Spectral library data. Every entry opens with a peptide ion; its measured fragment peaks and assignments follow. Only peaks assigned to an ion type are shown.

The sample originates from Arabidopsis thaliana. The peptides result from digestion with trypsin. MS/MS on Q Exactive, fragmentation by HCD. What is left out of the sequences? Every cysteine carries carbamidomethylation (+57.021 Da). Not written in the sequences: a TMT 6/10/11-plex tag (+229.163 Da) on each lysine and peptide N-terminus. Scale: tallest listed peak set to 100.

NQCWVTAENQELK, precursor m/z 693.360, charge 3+
133.042:8 <Imm-C(cam)> | 159.091:68 <Imm-W> | 230.169:92 <tag ion>
302.133:9 <internal-TAE> | 344.213:12 <b(1)> | 376.273:100 <y(1)>
444.276:9 <a(2)> | 472.272:32 <b(2)> | 489.358:77 <y(2)>
600.389:9 <y(3)-H2O> | 604.303:13 <a(3)> | 618.403:48 <y(3)>
619.396:26 <y(3) M+1> | 632.301:84 <b(3)> | 729.425:11 <y(4)-NH3>
746.454:10 <y(4)> | 747.467:9 <y(4) M+1> | 790.391:17 <a(4)>
818.374:48 <b(4)> | 860.509:12 <y(5)> | 889.459:7 <a(5)>
917.437:27 <b(5)> | 918.449:29 <b(5) M+1> | 1000.488:7 <b(6)-H2O>
1001.483:12 <b(6)-NH3> | 1018.492:9 <b(6)> | 1043.549:8 <y(7)-NH3>
Confidence: 99%

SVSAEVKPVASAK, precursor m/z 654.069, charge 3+
230.169:100 <tag ion> | 289.205:5 <a(1)> | 317.201:22 <b(1)>
376.274:25 <y(1)> | 388.274:7 <a(2)> | 416.270:13 <b(2)>
447.312:11 <y(2)> | 503.299:10 <b(3)> | 534.341:21 <y(3)>
574.337:11 <b(4)> | 579.879:17 <y(7)++> | 580.356:68 <b(7)++>
605.380:35 <y(4)> | 628.885:4 <b(8)++> | 629.414:14 <y(8)++>
648.065:7 <prec-H2O+++> | 675.386:5 <a(5)> | 678.415:14 <b(9)++>
693.938:5 <y(9)++> | 703.378:34 <b(5)> | 713.932:12 <b(10)++>
729.454:5 <y(10)++> | 757.450:9 <b(11)++> | 772.971:15 <y(11)++>
783.490:4 <y(6)-H2O> | 792.969:4 <b(12)++> | 801.499:93 <y(6)>
822.502:11 <y(12)++> | 1158.754:5 <y(7)> | 1159.711:7 <b(7)>
Confidence: 99%

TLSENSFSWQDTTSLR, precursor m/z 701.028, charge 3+
120.082:100 <Imm-F> | 158.094:4 <y(1)-NH3> | 159.093:67 <Imm-W>
175.121:30 <y(1)> | 201.125:4 <internal-LS> | 202.084:4 <internal-NS>
216.098:6 <internal-EN-CO> | 230.172:83 <tag ion> | 244.096:4 <internal-EN>
246.126:11 <internal-SW-CO> | 271.178:6 <y(2)-NH3> | 274.121:10 <internal-SW>
331.222:9 <b(1)> | 375.236:8 <y(3)> | 444.306:15 <b(2)>
458.283:5 <y(4)-H2O> | 476.286:9 <y(4)> | 513.331:7 <b(3)-H2O>
531.335:18 <b(3)> | 577.335:29 <y(5)> | 632.392:10 <a(4)>
660.380:47 <b(4)> | 692.361:42 <y(6)> | 746.419:5 <a(5)>
774.426:40 <b(5)> | 803.404:20 <y(7)-NH3> | 820.425:39 <y(7)>
833.470:13 <a(6)> | 843.445:21 <b(6)-H2O> | 861.459:38 <b(6)>
980.532:6 <a(7)> | 990.518:7 <b(7)-H2O> | 1006.501:26 <y(8)>
1007.520:11 <y(8) M+1> | 1008.534:11 <b(7)> | 1075.516:5 <y(9)-H2O>
1077.552:16 <b(8)-H2O> | 1078.536:7 <b(8)-NH3> | 1093.531:28 <y(9)>
1095.558:15 <b(8)> | 1240.620:5 <y(10)>
Confidence: 99%